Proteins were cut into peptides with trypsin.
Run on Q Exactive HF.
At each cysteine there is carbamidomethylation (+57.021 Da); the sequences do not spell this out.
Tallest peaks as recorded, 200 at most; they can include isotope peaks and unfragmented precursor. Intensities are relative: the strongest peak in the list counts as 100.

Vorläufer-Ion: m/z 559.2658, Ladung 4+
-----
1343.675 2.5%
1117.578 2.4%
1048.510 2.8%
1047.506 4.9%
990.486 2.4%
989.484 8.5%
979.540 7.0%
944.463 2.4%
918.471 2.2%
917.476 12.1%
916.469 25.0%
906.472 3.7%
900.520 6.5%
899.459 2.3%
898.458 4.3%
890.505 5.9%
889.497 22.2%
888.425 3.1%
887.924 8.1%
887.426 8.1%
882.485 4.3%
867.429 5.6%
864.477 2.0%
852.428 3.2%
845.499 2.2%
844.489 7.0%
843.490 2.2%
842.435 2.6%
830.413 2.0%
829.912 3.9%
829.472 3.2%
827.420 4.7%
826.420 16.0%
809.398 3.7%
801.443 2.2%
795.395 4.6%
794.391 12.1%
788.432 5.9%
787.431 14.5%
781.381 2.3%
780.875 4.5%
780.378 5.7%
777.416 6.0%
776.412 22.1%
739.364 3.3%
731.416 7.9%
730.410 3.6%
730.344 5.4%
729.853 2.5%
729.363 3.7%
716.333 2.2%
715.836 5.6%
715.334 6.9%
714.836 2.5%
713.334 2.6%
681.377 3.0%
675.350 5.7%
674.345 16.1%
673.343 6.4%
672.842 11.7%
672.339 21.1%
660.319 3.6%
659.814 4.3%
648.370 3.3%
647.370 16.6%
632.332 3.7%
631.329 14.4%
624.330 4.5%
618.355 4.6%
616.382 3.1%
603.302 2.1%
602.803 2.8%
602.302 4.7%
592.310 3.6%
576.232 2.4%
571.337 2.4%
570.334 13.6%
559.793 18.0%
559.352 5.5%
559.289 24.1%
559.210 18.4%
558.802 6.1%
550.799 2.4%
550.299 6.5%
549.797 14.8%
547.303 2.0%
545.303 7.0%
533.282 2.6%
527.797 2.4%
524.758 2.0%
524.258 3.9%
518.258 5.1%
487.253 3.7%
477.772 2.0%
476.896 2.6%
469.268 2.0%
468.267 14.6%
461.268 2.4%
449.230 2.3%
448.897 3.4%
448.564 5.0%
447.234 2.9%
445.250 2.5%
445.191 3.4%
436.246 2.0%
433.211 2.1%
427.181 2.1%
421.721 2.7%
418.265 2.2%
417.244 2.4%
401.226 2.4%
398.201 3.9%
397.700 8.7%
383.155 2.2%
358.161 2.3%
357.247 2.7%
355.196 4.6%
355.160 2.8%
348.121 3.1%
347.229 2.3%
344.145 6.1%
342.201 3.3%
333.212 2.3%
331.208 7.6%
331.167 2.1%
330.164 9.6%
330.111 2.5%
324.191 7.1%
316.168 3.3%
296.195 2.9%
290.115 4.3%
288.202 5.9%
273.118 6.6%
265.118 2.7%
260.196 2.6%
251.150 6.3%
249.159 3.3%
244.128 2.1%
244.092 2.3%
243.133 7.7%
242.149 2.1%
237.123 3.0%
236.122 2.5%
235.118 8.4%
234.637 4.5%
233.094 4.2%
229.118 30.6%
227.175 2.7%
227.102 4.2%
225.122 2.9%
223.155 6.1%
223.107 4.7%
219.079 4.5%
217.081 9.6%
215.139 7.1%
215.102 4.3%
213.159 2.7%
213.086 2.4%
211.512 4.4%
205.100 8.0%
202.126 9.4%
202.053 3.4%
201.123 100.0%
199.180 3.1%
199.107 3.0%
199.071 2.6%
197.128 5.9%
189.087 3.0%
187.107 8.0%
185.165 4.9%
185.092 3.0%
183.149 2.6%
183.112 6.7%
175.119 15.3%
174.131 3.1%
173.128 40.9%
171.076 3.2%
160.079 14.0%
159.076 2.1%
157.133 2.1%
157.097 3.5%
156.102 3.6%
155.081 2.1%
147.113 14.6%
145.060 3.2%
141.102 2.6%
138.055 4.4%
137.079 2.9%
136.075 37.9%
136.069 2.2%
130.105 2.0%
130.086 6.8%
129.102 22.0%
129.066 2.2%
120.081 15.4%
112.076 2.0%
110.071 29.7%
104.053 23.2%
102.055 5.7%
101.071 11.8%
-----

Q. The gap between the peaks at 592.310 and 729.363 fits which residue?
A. They sit 137.053 apart, and that matches histidine (H) (residue mass 137.059).

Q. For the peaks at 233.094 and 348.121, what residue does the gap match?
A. Measured gap 115.027 versus residue mass 115.027: a match to aspartate (D).

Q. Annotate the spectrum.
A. {"147.113": "y1 +K", "333.212": "y3 +SV", "461.268": "y4 +Q", "592.310": "y5 +M", "729.363": "y6 +H", "826.420": "y7 +P", "989.484": "y8 +Y", "1117.578": "y9 +K", "1343.675": "y11 +PE", "672.339": "y11++", "448.564": "y11+++", "729.853": "y12++ +D", "780.378": "y13++ +T", "829.912": "y14++ +V", "887.426": "y15++ +D", "233.094": "b2 +MT", "348.121": "b3 +D", "576.232": "b5 +ID", "129.102": "y1-H2O", "130.086": "y1-NH3", "809.398": "y7-NH3", "330.111": "b3-H2O", "205.100": "a2", "330.164": "TDI internal", "344.145": "DID internal", "355.196": "PEK internal", "445.191": "TDID internal", "518.258": "PEKY internal", "101.071": "imm Q", "102.055": "imm E", "104.053": "imm M", "110.071": "imm H", "136.075": "imm Y", "130.105": "y1-H2O 13C", "137.079": "imm Y 13C", "331.167": "TDI internal 13C", "448.897": "y11+++ 13C", "449.230": "y11+++ 13C2", "672.842": "y11++ 13C", "673.343": "y11++ 13C2", "780.875": "y13++ 13C", "781.381": "y13++ 13C2", "827.420": "y7 13C", "830.413": "y14++ 13C", "887.924": "y15++ 13C", "888.425": "y15++ 13C2", "990.486": "y8 13C"}

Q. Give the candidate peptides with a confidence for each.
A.
1. MTDIDVTDPEKYPHMQSVK (prob. 0.99)

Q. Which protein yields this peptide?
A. U6 snRNA-associated Sm-like protein LSm2 (LOC116289196, A0A6P8H6B6, Actinia tenebrosa), residues 40 to 58.

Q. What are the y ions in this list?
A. y1, y3, y4, y5, y6, y7, y8, y9, y11, y12, y13, y14 and y15.

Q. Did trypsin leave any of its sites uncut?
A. The enzyme failed to cut after K11, giving a count of 1.

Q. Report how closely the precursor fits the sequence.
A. Error in ppm: -2.4 (calculated m/z 559.2672).